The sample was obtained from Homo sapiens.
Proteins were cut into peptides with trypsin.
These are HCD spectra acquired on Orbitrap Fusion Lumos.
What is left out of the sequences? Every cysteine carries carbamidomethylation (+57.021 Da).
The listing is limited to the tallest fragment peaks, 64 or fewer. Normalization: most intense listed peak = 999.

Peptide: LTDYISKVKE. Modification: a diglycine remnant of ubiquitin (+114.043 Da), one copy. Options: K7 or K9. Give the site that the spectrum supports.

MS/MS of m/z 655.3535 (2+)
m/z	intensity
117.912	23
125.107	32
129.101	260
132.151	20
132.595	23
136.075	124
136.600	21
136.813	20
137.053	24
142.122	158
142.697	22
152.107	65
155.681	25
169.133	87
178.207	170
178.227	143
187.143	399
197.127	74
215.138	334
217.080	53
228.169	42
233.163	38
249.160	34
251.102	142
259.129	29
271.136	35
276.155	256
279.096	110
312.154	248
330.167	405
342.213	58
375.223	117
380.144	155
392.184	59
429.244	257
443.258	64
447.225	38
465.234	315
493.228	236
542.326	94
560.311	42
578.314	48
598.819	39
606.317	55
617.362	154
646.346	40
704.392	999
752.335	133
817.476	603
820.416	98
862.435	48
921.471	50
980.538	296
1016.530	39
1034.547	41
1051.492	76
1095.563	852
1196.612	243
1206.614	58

The site that agrees with y2 at 276.155, y3 at 375.223 and b8 at 1034.547 is K7 and not K9. The site is K7: LTDYISK(+114.04)VKE.

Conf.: very strong
Peak assignments: 276.16: y2, 375.22: y3, 617.36: y4, 704.39: y5, 817.48: y6, 980.54: y7, 1095.56: y8, 1196.61: y9, 215.14: b2, 330.17: b3, 493.23: b4, 606.32: b5, 1034.55: b8, 259.13: y2-NH3, 197.13: b2-H2O, 312.15: b3-H2O, 1016.53: b8-H2O, 187.14: a2, 465.23: a4, 578.31: a5, 646.35: prec-H2O^2+, 217.08: int. TD, 228.17: int. VK, 251.10: int. DY-CO, 279.10: int. DY, 342.21: int. K(+114.04)V, 380.14: int. TDY, 392.18: int. DYI, 429.24: int. SK(+114.04)V, 443.26: int. ISK(+114.04), 542.33: int. ISK(+114.04)V, 136.08: Y immonium